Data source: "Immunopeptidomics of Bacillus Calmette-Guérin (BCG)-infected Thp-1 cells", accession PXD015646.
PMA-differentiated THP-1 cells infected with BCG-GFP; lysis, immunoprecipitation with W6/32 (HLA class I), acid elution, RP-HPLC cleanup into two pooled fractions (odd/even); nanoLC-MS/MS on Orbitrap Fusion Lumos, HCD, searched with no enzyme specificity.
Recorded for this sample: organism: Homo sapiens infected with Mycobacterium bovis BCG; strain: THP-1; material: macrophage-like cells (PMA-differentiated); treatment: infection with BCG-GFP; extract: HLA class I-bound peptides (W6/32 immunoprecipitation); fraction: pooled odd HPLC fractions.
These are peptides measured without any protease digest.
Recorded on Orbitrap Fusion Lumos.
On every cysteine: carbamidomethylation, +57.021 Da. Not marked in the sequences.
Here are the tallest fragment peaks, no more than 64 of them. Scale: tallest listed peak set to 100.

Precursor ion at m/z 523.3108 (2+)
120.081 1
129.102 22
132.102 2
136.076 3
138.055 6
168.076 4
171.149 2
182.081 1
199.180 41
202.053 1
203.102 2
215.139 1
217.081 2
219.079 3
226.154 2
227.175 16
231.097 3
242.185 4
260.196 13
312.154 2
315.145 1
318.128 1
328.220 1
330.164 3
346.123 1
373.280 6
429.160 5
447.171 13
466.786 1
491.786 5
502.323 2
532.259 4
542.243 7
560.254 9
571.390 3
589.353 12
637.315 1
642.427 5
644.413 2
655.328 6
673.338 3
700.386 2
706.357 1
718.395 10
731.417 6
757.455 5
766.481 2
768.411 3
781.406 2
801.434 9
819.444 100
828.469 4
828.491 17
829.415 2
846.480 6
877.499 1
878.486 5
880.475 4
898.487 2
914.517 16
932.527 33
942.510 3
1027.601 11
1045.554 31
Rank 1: ILTESEIKL (confident)
Mods: none | Monoisotopic mass: 1044.6067 Da | Mass error: +0.4 ppm | Explained intensity: 62% | Protein match: Translin-associated protein X (TSNAX, Q99598) | Protein positions: 86-94 | Measured neutral mass: 1044.607 Da | Order not shown by the fragments: none
What each peak is: 132.10 y1 | 199.18 a2 | 203.10 internal TE-28 | 215.14 internal LT | 217.08 internal ES | 227.18 b2 | 231.10 internal TE | 242.19 y2-18 | 260.20 y2 | 312.15 internal SEI-18 | 318.13 internal TES | 328.22 b3 | 330.16 internal SEI | 346.12 internal ESE | 373.28 y3 | 447.17 internal TESE | 502.32 y4 | 589.35 y5 | 655.33 b6-18 | 673.34 b6 | 700.39 y6-18 | 718.40 y6 | 768.41 b7-18 | 801.43 y7-18 | 819.44 y7 | 914.52 b8 | 932.53 y8